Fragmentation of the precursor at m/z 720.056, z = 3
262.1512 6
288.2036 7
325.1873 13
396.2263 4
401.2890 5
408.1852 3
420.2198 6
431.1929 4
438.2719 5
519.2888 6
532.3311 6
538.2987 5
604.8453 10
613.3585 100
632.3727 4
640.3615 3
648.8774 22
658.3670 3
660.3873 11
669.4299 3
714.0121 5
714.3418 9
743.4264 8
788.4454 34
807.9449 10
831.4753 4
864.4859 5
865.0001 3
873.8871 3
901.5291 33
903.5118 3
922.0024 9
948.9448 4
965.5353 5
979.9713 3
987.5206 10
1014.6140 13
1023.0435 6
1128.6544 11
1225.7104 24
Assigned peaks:
420.2198  y4+
431.1929  b4+
519.2888  y5+
632.3727  y6+
658.3670  y13++
743.4264  y15++
807.9449  y16++
831.4753  y8+
864.4859  y17++
922.0024  y18++
987.5206  y19++
1023.0435  y20++
Sequence: LAMDIEGLGDKLAAQLVSTGR (prob. 0.99)
PTMs: none
Molecular formula: C92H160N26O31S
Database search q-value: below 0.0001
Protein match: DNA ligase (ligA, Q1D0P7)
Protein's organism: Myxococcus xanthus
Probably co-isolated: AAAPNLLQQMLLR (2+), giving y2+ 288.2036, y3+ 401.2890, y4+ 532.3311, b6+ 538.2987, y5+ 660.3873, y6+ 788.4454, y7+ 901.5291, y8+ 1014.6140, y9+ 1128.6544, y10+ 1225.7104

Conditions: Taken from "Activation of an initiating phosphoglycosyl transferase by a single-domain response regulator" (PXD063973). Taxonomy: Myxococcus xanthus DK 1622. Experimental condition: strain: DK1622 background; material: cells. Proteolysis was carried out with trypsin. Recorded with HCD fragmentation (instrument: Orbitrap Exploris 480).